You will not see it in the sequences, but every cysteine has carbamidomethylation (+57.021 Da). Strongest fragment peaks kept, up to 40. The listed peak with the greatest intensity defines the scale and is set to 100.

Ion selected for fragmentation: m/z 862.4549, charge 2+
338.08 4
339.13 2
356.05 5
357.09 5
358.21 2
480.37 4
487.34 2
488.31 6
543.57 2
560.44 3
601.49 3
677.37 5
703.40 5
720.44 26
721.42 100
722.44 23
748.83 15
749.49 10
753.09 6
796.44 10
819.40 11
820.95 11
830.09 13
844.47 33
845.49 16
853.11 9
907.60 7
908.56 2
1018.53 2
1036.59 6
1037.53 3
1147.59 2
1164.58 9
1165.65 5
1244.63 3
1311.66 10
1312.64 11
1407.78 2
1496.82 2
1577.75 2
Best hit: NIGKFQEEANIYAVK - 99%
Modifications: none | Formula: C78H122N20O24 | Mass error: +0.7 ppm | Explained intensity: 29% | Cleavages seen: 9 of 14 | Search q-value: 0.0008 | Protein: Pre-B-cell leukemia transcription factor 2 (PBX2, P40425) | Observed mass: 1722.895 Da | Order not shown by the fragments: N1-I2, E8-I11, A13-V14
Ions assigned: 480.37 (y4) | 907.60 (y8) | 1036.59 (y9) | 1164.58 (y10) | 1311.66 (y11) | 720.44 (y12++) | 1496.82 (y13) | 748.83 (y13++) | 560.44 (b5) | 1244.63 (b11) | 1407.78 (b12) | 1577.75 (b14) | 1018.53 (y9-H2O) | 1147.59 (y10-NH3) | 796.44 (y14-H2O++) | 543.57 (b5-NH3) | 908.56 (y8 M+1) | 1037.53 (y9 M+1) | 1165.65 (y10 M+1)

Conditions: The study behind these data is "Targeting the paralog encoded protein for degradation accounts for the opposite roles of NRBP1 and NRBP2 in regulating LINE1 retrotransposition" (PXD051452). The sample material stems from Homo sapiens. Sample conditions: strain: MCF-7; material: cells; extract: immunoprecipitate, in-gel trypsin digest. Digestion: trypsin. Fragment tolerance: 0.5 m/z.